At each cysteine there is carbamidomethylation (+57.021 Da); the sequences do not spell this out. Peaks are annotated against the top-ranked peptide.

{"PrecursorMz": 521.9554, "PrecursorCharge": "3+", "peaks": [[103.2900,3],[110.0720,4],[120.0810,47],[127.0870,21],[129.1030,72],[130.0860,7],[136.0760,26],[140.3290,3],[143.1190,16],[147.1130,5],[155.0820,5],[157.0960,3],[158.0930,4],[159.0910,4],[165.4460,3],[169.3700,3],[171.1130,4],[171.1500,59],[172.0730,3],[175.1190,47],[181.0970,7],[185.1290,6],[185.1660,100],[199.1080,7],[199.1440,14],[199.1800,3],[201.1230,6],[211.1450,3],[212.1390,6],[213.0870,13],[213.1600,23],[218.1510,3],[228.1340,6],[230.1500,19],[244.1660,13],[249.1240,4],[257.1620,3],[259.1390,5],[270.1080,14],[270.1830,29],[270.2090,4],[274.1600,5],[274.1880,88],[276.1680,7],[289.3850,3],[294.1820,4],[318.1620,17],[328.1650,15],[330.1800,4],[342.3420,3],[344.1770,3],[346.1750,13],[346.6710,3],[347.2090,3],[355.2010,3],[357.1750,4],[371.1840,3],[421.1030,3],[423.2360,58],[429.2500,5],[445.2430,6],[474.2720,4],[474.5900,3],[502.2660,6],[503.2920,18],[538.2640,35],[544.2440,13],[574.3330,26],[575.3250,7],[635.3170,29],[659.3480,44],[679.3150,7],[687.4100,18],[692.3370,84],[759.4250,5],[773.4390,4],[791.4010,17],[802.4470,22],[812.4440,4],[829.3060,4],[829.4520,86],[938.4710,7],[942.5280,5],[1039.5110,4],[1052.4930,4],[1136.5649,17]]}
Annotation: 120.08 [immonium F]; 158.09 [y1-NH3]; 171.15 [a2]; 175.12 [y1]; 199.14 [b2]; 259.14 [y2-NH3]; 270.11 [int. GPD]; 276.17 [y2]; 318.16 [y5²⁺]; 328.17 [int. PTF-H2O]; 346.18 [int. PTF]; 346.67 [y6²⁺]; 423.24 [y3]; 445.24 [int. PTFV]; 474.27 [int. KPTF]; 502.27 [int. PTFVG]; 538.26 [y4]; 635.32 [y5]; 692.34 [y6]; 791.40 [y7]; 938.47 [y8]; 1039.51 [y9]; 1136.56 [y10]
Top candidate: VVTKPTFVGPDFTR
Assignment confidence: 0.99
Molecular formula: C73H114N18O20
Calculated monoisotopic mass: 1562.8457 Da
Error: -0.8 ppm
Explained intensity: 38%
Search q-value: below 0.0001
Source protein: Ribosome biogenesis protein nsa2 (rbg-52, Q7SGE1)
Residues: 150-163
Taxon: Neurospora crassa

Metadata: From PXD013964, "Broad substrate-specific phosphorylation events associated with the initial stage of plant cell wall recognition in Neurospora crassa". Biological source: Neurospora crassa. Recorded for this sample: strain: FGSC 2489; genotype: wild type; medium: Vogel's salts, pre-grown on 2% sucrose; treatment: D-xylose; dose: 2 mM; time: 2 minute. Digestion was done with trypsin. Spectra from Q Exactive.